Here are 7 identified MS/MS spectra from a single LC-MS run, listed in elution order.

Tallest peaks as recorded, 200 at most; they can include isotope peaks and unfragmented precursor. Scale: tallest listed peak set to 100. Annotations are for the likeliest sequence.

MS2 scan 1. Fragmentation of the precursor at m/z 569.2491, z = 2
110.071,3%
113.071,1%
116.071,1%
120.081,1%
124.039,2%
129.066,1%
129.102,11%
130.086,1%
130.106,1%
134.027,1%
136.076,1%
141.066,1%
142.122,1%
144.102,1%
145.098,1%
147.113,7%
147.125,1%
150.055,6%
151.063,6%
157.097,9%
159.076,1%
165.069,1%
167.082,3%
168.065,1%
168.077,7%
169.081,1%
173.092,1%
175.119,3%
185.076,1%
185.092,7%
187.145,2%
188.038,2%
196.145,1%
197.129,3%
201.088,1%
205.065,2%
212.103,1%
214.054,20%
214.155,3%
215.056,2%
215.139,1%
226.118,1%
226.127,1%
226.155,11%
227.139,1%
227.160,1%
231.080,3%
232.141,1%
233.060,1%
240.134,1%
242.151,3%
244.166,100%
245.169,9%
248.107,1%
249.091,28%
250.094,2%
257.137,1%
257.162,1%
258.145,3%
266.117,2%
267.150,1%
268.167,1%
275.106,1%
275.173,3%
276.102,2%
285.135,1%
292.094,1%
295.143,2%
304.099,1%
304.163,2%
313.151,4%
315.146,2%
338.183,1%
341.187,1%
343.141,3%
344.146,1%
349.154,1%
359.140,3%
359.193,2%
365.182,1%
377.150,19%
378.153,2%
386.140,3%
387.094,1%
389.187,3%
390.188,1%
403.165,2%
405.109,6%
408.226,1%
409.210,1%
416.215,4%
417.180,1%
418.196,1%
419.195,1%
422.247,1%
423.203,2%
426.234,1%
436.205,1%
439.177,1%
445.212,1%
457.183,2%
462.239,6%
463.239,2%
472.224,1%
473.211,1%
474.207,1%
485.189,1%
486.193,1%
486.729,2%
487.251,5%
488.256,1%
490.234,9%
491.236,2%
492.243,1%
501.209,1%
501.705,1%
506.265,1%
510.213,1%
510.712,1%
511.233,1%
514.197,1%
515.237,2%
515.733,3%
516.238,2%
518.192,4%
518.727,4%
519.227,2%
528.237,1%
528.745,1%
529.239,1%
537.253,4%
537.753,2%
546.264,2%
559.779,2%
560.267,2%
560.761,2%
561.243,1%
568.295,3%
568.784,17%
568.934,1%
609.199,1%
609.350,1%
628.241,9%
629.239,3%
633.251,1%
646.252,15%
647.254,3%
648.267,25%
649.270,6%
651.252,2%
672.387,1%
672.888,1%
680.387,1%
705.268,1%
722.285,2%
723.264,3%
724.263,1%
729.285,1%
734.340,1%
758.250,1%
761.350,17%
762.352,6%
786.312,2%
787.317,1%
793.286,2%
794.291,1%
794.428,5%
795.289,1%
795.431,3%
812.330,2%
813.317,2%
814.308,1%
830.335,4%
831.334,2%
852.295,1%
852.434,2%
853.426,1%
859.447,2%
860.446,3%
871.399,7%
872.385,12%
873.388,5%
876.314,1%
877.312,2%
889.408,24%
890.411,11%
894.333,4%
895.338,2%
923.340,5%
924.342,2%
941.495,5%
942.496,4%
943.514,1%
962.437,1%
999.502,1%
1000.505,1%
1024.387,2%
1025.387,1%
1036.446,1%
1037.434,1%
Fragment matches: 147.113: y1; 244.166: y2; 359.193: y3; 416.215: y4; 487.251: y5; 648.267: y6; 761.350: y7; 889.408: y8; 445.212: y8^2+; 1036.446: y9; 518.727: y9^2+; 249.091: b2; 377.150: b3; 490.234: b4; 651.252: b5; 722.285: b6; 894.333: b8; 129.102: y1-H2O; 130.086: y1-NH3; 226.155: y2-H2O; 227.139: y2-NH3; 341.187: y3-H2O; 871.399: y8-H2O; 872.385: y8-NH3; 436.205: y8-H2O^2+; 486.729: y9-CH4SO^2+; 510.213: y9-NH3^2+; 185.092: b2-CH4SO; 231.080: b2-H2O; 313.151: b3-CH4SO; 359.140: b3-H2O; 426.234: b4-CH4SO; 472.224: b4-H2O; 473.211: b4-NH3; 830.335: b8-CH4SO; 877.312: b8-NH3; 349.154: a3; 462.239: a4; 537.253: prec-CH4SO^2+; 129.066: AG internal; 205.065: C[+58.0055]A-CO internal; 214.155: QI-CO internal; 233.060: C[+58.0055]A internal; 242.151: QI internal; 248.107: M[+15.9949]Q-CO internal; 275.106: IC[+58.0055] internal; 276.102: M[+15.9949]Q internal; 389.187: M[+15.9949]QI internal; 403.165: QIC[+58.0055] internal; 405.109: C[+58.0055]AGD internal; 474.207: QIC[+58.0055]A internal; 130.106: y1-H2O iso1; 227.160: y2-H2O iso1; 245.169: y2 iso1; 250.094: b2 iso1; 378.153: b3 iso1; 390.188: M[+15.9949]QI internal iso1; 463.239: a4 iso1; 488.256: y5 iso1; 491.236: b4 iso1; 492.243: b4 iso2; 510.712: y9-NH3^2+ iso1; 519.227: y9^2+ iso1; 537.753: prec-CH4SO^2+ iso1; 649.270: y6 iso1; 762.352: y7 iso1; 831.334: b8-CH4SO iso1; 873.388: y8-NH3 iso1; 890.411: y8 iso1; 895.338: b8 iso1; 1037.434: y9 iso1
Plausible peptides:
* TM[+15.9949]QIC[+58.0055]AGDPK (90%)
Precursor neutral mass: 1136.484 Da

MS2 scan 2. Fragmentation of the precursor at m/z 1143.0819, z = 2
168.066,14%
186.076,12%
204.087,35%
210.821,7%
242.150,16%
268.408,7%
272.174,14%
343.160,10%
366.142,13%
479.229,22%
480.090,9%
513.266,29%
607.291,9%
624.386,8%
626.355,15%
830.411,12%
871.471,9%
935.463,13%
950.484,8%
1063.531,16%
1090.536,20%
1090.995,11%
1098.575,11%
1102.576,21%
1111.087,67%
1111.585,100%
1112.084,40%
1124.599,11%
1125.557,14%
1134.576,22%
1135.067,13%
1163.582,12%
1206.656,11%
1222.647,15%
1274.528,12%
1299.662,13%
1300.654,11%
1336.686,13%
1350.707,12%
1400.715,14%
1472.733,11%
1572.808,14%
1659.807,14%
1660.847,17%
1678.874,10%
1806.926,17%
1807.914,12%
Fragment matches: 479.229: y4; 607.291: y5; 935.463: y8; 1063.531: y9; 1299.662: y11; 1400.715: y12; 1572.808: y14; 1659.807: y15; 830.411: y15^2+; 242.150: b3; 513.266: b6; 626.355: b7; 1222.647: b13; 1350.707: b14; 1678.874: b17; 1806.926: b18; 871.471: y8-CH4SO; 1336.686: y12-CH4SO; 1098.575: y21-H2O^2+; 1660.847: b17-H2O; 1111.087: prec-CH4SO^2+; 1134.576: prec-NH3^2+; 343.160: AAEA internal; 1111.585: prec-CH4SO^2+ iso1; 1112.084: prec-CH4SO^2+ iso2; 1135.067: prec-NH3^2+ iso1; 1300.654: y11 iso1; 1807.914: b18 iso1
Plausible peptides:
* AVAAEALSTATHVQSQLQGM(+15.99)QK (90%)
Precursor error: +0.5 ppm
Precursor neutral mass: 2284.149 Da
Order not fixed by the main ion series: A1-A3, A4-A6, T9-A10, H12-V13, S15-L17, G19-K22

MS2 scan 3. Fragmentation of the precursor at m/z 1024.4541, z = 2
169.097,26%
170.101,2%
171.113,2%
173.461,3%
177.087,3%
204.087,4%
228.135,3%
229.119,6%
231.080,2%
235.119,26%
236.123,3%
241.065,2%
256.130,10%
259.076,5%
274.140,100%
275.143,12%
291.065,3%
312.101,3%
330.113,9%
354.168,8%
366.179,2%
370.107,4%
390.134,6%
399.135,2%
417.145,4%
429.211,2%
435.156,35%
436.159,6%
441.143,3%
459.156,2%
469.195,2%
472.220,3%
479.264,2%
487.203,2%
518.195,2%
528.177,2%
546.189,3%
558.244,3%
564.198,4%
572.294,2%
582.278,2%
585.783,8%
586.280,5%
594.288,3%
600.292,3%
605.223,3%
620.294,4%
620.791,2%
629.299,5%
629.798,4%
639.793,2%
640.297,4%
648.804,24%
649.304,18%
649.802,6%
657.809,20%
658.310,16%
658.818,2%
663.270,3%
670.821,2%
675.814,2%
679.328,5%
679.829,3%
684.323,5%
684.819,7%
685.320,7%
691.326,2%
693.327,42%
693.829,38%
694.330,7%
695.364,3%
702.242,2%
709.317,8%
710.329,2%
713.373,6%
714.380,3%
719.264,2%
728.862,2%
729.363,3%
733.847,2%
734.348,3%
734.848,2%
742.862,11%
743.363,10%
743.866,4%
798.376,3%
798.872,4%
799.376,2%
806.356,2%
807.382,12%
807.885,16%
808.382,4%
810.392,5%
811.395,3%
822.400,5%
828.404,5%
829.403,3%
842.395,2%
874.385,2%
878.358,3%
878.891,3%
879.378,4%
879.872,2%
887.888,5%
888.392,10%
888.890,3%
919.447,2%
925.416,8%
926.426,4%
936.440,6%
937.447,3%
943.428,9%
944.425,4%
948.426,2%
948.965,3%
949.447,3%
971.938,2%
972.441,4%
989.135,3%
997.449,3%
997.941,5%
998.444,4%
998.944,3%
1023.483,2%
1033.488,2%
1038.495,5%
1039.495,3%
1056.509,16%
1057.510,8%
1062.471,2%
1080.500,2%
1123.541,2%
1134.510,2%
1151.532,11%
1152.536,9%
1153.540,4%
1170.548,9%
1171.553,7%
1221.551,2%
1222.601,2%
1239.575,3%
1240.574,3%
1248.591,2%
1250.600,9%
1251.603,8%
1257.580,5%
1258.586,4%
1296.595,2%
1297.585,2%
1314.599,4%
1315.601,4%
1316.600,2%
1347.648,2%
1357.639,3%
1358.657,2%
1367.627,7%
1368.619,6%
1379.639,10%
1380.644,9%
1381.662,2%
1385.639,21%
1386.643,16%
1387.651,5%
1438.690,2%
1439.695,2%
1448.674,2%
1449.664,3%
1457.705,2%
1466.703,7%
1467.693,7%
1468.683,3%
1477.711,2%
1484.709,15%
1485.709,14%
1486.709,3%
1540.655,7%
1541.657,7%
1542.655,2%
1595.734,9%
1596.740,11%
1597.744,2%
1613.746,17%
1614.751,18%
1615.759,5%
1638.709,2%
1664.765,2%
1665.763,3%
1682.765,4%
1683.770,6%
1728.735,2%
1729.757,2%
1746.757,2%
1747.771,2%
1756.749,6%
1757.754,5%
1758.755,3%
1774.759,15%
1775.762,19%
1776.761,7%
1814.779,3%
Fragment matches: 177.087: y2; 274.140: y3; 435.156: y4; 564.198: y5; 663.270: y6; 878.358: y9; 235.119: b2; 487.203: b4; 600.292: b5; 713.373: b6; 828.404: b7; 943.428: b8; 1056.509: b9; 1170.548: b10; 585.783: b10^2+; 1257.580: b11; 629.299: b11^2+; 1314.599: b12; 657.809: b12^2+; 1385.639: b13; 693.327: b13^2+; 1484.709: b14; 742.862: b14^2+; 1613.746: b15; 807.382: b15^2+; 1774.759: b16; 887.888: b16^2+; 971.938: b18^2+; 256.130: y3-H2O; 417.145: y4-H2O; 546.189: y5-H2O; 354.168: b3-H2O; 469.195: b4-H2O; 582.278: b5-H2O; 695.364: b6-H2O; 810.392: b7-H2O; 925.416: b8-H2O; 1038.495: b9-H2O; 1239.575: b11-H2O; 620.294: b11-H2O^2+; 1296.595: b12-H2O; 648.804: b12-H2O^2+; 1367.627: b13-H2O; 684.323: b13-H2O^2+; 684.819: b13-NH3^2+; 1466.703: b14-H2O; 1467.693: b14-NH3; 733.847: b14-H2O^2+; 734.348: b14-NH3^2+; 1595.734: b15-H2O; 1596.740: b15-NH3; 798.376: b15-H2O^2+; 798.872: b15-NH3^2+; 1756.749: b16-H2O; 878.891: b16-H2O^2+; 879.378: b16-NH3^2+; 572.294: a5; 1357.639: a13; 1746.757: a16; 169.097: PA internal; 171.113: AV internal; 228.135: IN internal; 229.119: DI internal; 231.080: C[+58.0055]P-CO internal; 259.076: C[+58.0055]P internal; 291.065: EC[+58.0055] internal; 330.113: C[+58.0055]PA internal; 366.179: HDI internal; 390.134: VEC[+58.0055] internal; 459.156: EC[+58.0055]PA internal; 479.264: HDII internal; 170.101: PA internal iso1; 236.123: b2 iso1; 275.143: y3 iso1; 436.159: y4 iso1; 586.280: b10^2+ iso1; 620.791: b11-H2O^2+ iso1; 629.798: b11^2+ iso1; 649.304: b12-H2O^2+ iso1; 649.802: b12-H2O^2+ iso2; 658.310: b12^2+ iso1; 658.818: b12^2+ iso2; 685.320: b13-NH3^2+ iso1; 693.829: b13^2+ iso1; 694.330: b13^2+ iso2; 714.380: b6 iso1; 734.848: b14-NH3^2+ iso1; 743.363: b14^2+ iso1; 743.866: b14^2+ iso2; 799.376: b15-NH3^2+ iso1; 807.885: b15^2+ iso1; 808.382: b15^2+ iso2; 811.395: b7-H2O iso1; 829.403: b7 iso1; 879.872: b16-NH3^2+ iso1; 888.392: b16^2+ iso1; 888.890: b16^2+ iso2; 926.426: b8-H2O iso1; 944.425: b8 iso1; 972.441: b18^2+ iso1; 1039.495: b9-H2O iso1; 1057.510: b9 iso1; 1171.553: b10 iso1; 1240.574: b11-H2O iso1; 1258.586: b11 iso1; 1297.585: b12-H2O iso1; 1315.601: b12 iso1; 1316.600: b12 iso2; 1358.657: a13 iso1; 1368.619: b13-H2O iso1; 1386.643: b13 iso1; 1387.651: b13 iso2; 1468.683: b14-NH3 iso1; 1485.709: b14 iso1; 1486.709: b14 iso2; 1597.744: b15-NH3 iso1; 1614.751: b15 iso1; 1615.759: b15 iso2; 1747.771: a16 iso1; 1757.754: b16-H2O iso1; 1758.755: b16-H2O iso2; 1775.762: b16 iso1; 1776.761: b16 iso2
Plausible peptides:
* HPHDIIDDINSGAVEC[+58.0055]PAS (90%)
Precursor neutral mass: 2046.894 Da

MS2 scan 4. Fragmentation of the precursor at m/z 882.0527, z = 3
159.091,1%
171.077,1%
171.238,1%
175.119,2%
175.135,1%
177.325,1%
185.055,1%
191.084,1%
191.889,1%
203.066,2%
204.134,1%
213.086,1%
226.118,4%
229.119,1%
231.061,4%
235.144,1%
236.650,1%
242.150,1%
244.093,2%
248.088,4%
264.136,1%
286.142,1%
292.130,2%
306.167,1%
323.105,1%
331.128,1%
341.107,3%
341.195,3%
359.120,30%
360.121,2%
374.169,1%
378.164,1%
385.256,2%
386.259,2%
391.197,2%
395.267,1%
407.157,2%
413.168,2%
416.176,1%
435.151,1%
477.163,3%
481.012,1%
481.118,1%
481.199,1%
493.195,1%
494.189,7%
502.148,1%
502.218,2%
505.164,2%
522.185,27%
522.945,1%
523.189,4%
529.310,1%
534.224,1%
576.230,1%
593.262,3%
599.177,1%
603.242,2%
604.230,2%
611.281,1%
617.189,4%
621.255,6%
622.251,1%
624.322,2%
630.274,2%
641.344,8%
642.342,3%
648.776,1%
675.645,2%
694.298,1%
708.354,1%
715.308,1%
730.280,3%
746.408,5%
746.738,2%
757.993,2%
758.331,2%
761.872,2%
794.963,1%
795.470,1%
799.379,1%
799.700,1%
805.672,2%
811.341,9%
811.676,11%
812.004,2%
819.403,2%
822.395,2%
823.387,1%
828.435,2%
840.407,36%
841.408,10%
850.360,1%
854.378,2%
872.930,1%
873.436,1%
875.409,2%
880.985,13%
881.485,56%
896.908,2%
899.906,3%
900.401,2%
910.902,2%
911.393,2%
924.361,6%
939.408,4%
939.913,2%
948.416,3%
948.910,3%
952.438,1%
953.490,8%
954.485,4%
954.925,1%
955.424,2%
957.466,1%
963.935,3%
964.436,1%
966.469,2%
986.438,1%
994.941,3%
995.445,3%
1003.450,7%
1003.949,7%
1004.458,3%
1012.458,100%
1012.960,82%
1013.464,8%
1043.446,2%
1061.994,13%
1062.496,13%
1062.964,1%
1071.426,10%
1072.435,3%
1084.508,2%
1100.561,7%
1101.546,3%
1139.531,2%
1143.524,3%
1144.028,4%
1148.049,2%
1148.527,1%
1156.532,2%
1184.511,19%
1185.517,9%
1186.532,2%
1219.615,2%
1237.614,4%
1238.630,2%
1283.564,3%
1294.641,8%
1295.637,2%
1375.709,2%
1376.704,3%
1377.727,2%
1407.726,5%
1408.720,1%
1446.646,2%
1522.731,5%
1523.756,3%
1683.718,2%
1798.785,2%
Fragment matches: 204.134: y2; 341.195: y3; 502.218: y4; 630.274: y5; 840.407: y7; 953.490: y8; 1100.561: y9; 1237.614: y10; 1294.641: y11; 1407.726: y12; 1522.731: y13; 761.872: y13^2+; 819.403: y14^2+; 1798.785: y15; 899.906: y15^2+; 963.935: y16^2+; 1012.458: y17^2+; 1061.994: y18^2+; 1143.524: y19^2+; 231.061: b2; 359.120: b3; 522.185: b4; 621.255: b5; 823.387: y7-NH3; 954.925: y16-H2O^2+; 955.424: y16-NH3^2+; 1003.450: y17-H2O^2+; 341.107: b3-H2O; 505.164: b4-NH3; 603.242: b5-H2O; 604.230: b5-NH3; 1062.964: b18-H2O^2+; 203.066: a2; 331.128: a3; 494.189: a4; 593.262: a5; 226.118: PQ internal; 229.119: DL internal; 242.150: LQ internal; 244.093: DQ internal; 264.136: QY-CO internal; 286.142: DLG internal; 292.130: QY internal; 391.197: QYV internal; 407.157: DQY internal; 617.189: PQC[+58.0055]DD internal; 694.298: PLQC[+58.0055]HG internal; 730.280: PQC[+58.0055]DDL internal; 360.121: b3 iso1; 523.189: b4 iso1; 622.251: b5 iso1; 841.408: y7 iso1; 900.401: y15^2+ iso1; 954.485: y8 iso1; 964.436: y16^2+ iso1; 1003.949: y17-H2O^2+ iso1; 1004.458: y17-H2O^2+ iso2; 1012.960: y17^2+ iso1; 1013.464: y17^2+ iso2; 1062.496: y18^2+ iso1; 1101.546: y9 iso1; 1144.028: y19^2+ iso1; 1238.630: y10 iso1; 1295.637: y11 iso1; 1408.720: y12 iso1; 1523.756: y13 iso1
Plausible peptides:
* DDQYVPQC[+58.0055]DDLGHFIPLQC[+58.0055]HGK (90%)
Precursor neutral mass: 2643.136 Da

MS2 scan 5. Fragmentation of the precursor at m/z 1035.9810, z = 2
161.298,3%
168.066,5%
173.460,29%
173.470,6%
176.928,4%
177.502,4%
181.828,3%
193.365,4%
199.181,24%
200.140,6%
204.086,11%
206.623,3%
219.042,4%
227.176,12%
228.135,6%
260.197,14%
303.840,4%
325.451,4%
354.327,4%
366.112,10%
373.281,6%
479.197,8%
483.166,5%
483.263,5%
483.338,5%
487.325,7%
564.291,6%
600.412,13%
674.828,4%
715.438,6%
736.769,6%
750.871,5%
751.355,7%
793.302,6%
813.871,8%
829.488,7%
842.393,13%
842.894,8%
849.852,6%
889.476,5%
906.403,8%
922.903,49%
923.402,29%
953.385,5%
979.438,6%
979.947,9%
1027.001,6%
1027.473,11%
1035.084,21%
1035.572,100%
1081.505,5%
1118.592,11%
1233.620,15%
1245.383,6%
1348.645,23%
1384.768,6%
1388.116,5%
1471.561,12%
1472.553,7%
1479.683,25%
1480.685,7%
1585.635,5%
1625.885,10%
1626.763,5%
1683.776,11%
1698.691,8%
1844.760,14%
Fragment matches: 260.197: y2; 373.281: y3; 487.325: y4; 600.412: y5; 715.438: y6; 829.488: y7; 1118.592: y9; 1233.620: y10; 1348.645: y11; 674.828: y11^2+; 1479.683: y12; 1626.763: y13; 1683.776: y14; 842.393: y14^2+; 922.903: y15^2+; 979.438: y16^2+; 227.176: b2; 953.385: b8; 1471.561: b12; 1698.691: b14; 849.852: b14^2+; 199.181: a2; 1027.473: prec-NH3^2+; 200.140: IN-CO internal; 219.042: C[+58.0055]G internal; 228.135: IN internal; 366.112: C[+58.0055]GF internal; 479.197: IC[+58.0055]GF internal; 842.894: y14^2+ iso1; 923.402: y15^2+ iso1; 979.947: y16^2+ iso1; 1472.553: b12 iso1; 1480.685: y12 iso1
Plausible peptides:
* LIC[+58.0055]GFMDDC[+58.0055]KNDINLLK (90%)
Precursor neutral mass: 2069.947 Da

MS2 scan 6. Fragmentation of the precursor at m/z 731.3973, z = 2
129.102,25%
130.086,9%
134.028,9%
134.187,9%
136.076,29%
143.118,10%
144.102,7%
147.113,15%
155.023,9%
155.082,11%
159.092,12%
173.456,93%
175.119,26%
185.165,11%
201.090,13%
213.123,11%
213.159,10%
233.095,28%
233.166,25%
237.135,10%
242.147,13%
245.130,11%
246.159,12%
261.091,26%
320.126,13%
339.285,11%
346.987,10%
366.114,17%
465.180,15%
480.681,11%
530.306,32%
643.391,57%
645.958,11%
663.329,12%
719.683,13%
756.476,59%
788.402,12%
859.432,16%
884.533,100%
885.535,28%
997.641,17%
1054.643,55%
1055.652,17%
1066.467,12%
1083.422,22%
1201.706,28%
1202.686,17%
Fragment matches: 175.119: y1; 246.159: y2; 530.306: y5; 643.391: y6; 756.476: y7; 884.533: y8; 1054.643: y10; 1201.706: y11; 261.091: b2; 465.180: b4; 233.095: a2; 242.147: IQ internal; 366.114: C[+58.0055]FG internal; 885.535: y8 iso1; 1055.652: y10 iso1
Plausible peptides:
* VC[+58.0055]FGIQLLNAVAR (90%)
Precursor neutral mass: 1460.780 Da

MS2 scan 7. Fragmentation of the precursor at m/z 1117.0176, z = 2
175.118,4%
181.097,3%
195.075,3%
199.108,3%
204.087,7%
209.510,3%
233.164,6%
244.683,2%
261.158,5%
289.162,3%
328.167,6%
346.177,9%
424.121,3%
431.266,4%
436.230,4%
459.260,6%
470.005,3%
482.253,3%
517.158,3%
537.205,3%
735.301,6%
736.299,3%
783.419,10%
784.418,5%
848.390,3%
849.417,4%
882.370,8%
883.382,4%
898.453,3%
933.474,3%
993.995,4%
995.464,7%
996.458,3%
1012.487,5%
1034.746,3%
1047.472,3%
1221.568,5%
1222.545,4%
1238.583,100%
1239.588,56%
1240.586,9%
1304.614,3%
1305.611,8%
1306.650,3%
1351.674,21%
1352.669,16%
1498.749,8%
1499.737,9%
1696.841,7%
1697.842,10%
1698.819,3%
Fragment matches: 175.118: y1; 289.162: y2; 436.230: y3; 783.419: y6; 898.453: y7; 1012.487: y8; 1238.583: y10; 1351.674: y11; 1498.749: y12; 1696.841: y14; 261.158: b2; 537.205: b4; 735.301: b6; 882.370: b7; 995.464: b8; 1221.568: b10; 233.164: a2; 181.097: PT-H2O internal; 199.108: PT internal; 328.167: PTF-H2O internal; 346.177: PTF internal; 424.121: FC[+58.0055]D internal; 459.260: PTFL internal; 736.299: b6 iso1; 784.418: y6 iso1; 883.382: b7 iso1; 996.458: b8 iso1; 1239.588: y10 iso1; 1240.586: y10 iso2; 1352.669: y11 iso1; 1499.737: y12 iso1; 1697.842: y14 iso1; 1698.819: y14 iso2
Plausible peptides:
* LFC[+58.0055]DPTFLPENDSLFFNR (90%)
Precursor neutral mass: 2232.021 Da

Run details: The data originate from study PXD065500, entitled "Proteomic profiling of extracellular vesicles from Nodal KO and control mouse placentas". The biological material was derived from Mus musculus. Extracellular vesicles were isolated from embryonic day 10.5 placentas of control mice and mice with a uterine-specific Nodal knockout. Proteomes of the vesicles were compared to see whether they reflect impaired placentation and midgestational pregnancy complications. Experimental condition: material: placental extracellular vesicles; time: embryonic day 10.5; extract: size exclusion chromatography EVs, gel band. Peptides were produced with trypsin as the protease. The data come from Orbitrap Fusion.